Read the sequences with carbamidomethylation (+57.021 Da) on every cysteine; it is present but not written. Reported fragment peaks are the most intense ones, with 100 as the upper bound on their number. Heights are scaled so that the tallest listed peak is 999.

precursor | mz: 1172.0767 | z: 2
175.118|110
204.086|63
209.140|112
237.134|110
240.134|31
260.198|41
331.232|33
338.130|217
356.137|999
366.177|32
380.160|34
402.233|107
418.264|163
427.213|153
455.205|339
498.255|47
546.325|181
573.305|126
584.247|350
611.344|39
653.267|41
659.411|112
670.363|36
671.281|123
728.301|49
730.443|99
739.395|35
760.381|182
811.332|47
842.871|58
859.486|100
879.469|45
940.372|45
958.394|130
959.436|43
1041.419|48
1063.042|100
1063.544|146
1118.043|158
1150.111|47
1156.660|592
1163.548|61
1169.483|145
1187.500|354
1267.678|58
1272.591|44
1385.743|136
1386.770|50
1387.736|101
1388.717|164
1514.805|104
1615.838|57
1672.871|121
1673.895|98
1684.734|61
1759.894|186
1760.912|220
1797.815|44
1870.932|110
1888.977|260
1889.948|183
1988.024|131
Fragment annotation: [(260.198, "y2 +IK"), (331.232, "y3 +A"), (418.264, "y4 +S"), (546.325, "y5 +Q"), (659.411, "y6 +I"), (730.443, "y7 +A"), (859.486, "y8 +E"), (1156.660, "y11 +PSI"), (1385.743, "y13 +TQ"), (1514.805, "y14 +E"), (1615.838, "y15 +T"), (1672.871, "y16 +G"), (1759.894, "y17 +S"), (1888.977, "y18 +E"), (1988.024, "y19 +V"), (1063.042, "y20++ +H"), (356.137, "b3 +SMH"), (455.205, "b4 +V"), (584.247, "b5 +E"), (671.281, "b6 +S"), (728.301, "b7 +G"), (958.394, "b9 +TE"), (1187.500, "b11 +TQ"), (1684.734, "b16"), (842.871, "b16++"), (1797.815, "b17 +I"), (1267.678, "y12-NH3"), (1870.932, "y18-H2O"), (338.130, "b3-H2O"), (653.267, "b6-H2O"), (811.332, "b8-H2O"), (940.372, "b9-H2O"), (1041.419, "b10-H2O"), (1169.483, "b11-H2O"), (427.213, "a4"), (1163.548, "prec-NH3++"), (209.140, "int. HV-CO"), (237.134, "int. HV"), (366.177, "int. HVE"), (498.255, "int. PSIEA"), (1063.544, "y20++ M+1"), (1760.912, "y17 M+1")]
Putative peptide: SMHVESGTETQPSIEAIQSAIK
Match confidence: 0.99
Mods: none | Chemical formula: C98H163N27O37S | Monoisotopic mass: 2342.1424 Da | Error: -1.5 ppm | Share of listed intensity explained: 79% | Backbone bonds with an ion: 16 of 21 | Taxon: Dreissena polymorpha | Neutral mass: 2342.139 Da | Order not shown by the fragments: S1-M2, T10-Q11, P12-I14, I21-K22

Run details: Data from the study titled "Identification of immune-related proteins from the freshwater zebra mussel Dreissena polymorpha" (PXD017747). Biological source: Dreissena polymorpha. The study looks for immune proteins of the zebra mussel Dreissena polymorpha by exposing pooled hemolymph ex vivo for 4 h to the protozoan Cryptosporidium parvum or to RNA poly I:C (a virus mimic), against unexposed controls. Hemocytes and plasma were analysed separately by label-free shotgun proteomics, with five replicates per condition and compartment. The protein sample was treated with trypsin for digestion. The spectra were recorded on Q Exactive HF.